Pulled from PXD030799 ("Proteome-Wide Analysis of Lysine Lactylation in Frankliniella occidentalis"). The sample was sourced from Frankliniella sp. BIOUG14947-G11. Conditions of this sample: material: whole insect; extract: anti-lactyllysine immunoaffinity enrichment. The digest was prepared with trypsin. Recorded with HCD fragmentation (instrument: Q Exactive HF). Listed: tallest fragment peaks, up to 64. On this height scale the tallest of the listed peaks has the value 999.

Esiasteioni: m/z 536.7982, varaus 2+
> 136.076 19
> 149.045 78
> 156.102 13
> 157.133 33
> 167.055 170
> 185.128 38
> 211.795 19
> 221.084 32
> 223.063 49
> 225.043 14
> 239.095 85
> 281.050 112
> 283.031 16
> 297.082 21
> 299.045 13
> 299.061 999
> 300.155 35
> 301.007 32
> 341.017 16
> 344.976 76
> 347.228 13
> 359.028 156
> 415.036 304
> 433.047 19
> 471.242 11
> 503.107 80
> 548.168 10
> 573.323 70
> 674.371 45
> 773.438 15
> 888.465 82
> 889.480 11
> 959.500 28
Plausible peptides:
* LADVTPEK[Lactyl]K (outside chance)
* LADVTPEKK[Lactyl] (outside chance)
The peaks do not settle the modification site.
Observed mass: 1071.582 Da
Interpreted peaks (best match): y2 (347.228) | y4 (573.323) | y5 (674.371) | y6 (773.438) | y7 (888.465) | y8 (959.500) | b2 (185.128) | b3 (300.155) | a2 (157.133)